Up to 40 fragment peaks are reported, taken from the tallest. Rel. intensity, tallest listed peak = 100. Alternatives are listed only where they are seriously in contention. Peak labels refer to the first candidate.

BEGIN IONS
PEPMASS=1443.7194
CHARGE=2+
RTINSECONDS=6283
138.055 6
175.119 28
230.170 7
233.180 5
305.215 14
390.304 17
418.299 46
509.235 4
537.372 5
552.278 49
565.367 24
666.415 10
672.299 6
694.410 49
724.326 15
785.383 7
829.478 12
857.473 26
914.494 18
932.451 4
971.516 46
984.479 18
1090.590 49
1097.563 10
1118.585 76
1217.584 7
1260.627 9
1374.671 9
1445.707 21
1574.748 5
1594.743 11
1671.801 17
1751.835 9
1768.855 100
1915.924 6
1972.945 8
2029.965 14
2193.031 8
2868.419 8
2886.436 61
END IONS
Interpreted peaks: 175.119 -> y1+, 305.215 -> tag ion, 390.304 -> a1+, 418.299 -> b1+, 509.235 -> internal-PPEAN, 537.372 -> a2+, 552.278 -> y4+, 565.367 -> b2+, 666.415 -> a3+, 672.299 -> internal-PPEANY, 694.410 -> b3+, 724.326 -> y6+, 829.478 -> a4+, 857.473 -> b4+, 914.494 -> b5+, 971.516 -> b6+, 984.479 -> y8+, 1090.590 -> a7+, 1097.563 -> y9+, 1118.585 -> b7+, 1260.627 -> y10+, 1374.671 -> y11+, 1445.707 -> y12+, 1574.748 -> y13+, 1671.801 -> y14+, 1751.835 -> y15-NH3+, 1768.855 -> y15+, 1915.924 -> y16+, 1972.945 -> y17+, 2029.965 -> y18+, 2193.031 -> y19+, 2886.436 -> p+
Suggested sequence: (+304.21)-LFEYGGFPPEANYLFLGDYVDR - 0.99
Formula: C132[13C]7H193N27[15N]2O38
Precursor mass error: +0.2 ppm
Share of listed intensity explained: 94%
Cleavages seen: 17 of 21
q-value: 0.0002
Measured neutral mass: 2885.424 Da
Stretches of unproven order: F15-L16, G17-D18, Y19-D21

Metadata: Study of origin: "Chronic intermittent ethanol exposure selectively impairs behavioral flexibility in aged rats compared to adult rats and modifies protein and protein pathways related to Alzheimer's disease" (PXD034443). The sample was sourced from Rattus norvegicus. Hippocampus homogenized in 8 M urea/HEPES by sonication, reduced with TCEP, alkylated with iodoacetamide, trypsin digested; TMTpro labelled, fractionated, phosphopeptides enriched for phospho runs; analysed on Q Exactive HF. The sample: material: hippocampus; time: aged (70 weeks old at start); tmt mix: ethanol gavage and water gavage rats; fraction: 6. The digest was prepared with trypsin. Acquisition instrument: Q Exactive HF.